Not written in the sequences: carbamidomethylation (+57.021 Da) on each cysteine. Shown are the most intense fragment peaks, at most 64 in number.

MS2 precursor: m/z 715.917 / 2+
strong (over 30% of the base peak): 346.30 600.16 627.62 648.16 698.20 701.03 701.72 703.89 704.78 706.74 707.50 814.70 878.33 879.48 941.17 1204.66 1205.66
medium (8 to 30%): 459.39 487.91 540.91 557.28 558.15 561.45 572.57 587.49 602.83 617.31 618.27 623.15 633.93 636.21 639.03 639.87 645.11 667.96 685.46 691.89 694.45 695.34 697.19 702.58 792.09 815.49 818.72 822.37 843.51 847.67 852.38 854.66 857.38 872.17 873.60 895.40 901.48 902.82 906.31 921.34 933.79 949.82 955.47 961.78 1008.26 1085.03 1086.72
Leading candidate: IIENFLELLAQK, probability 0.99
Modified residues: none
Formula: C67H111N15O19
Share of listed intensity explained: 22%
Organism: Ceratopteris richardii
Measured neutral mass: 1429.819 Da
Ion assignments: {"346.30": "y3", "459.39": "y4", "572.57": "y5", "617.31": "b5", "618.27": "b5 13C", "701.72": "y6", "702.58": "y6 13C", "706.74": "p-H2O²⁺", "814.70": "y7", "961.78": "y8", "1204.66": "y10"}

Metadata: The specimen is from Ceratopteris richardii. Recorded for this sample: run type: fraction series; material: frond extract; extract: native extract, size exclusion chromatography. The proteins had been digested by trypsin. The instrument in this experiment was Orbitrap Fusion. Expect fragment mass errors of up to 0.5 m/z.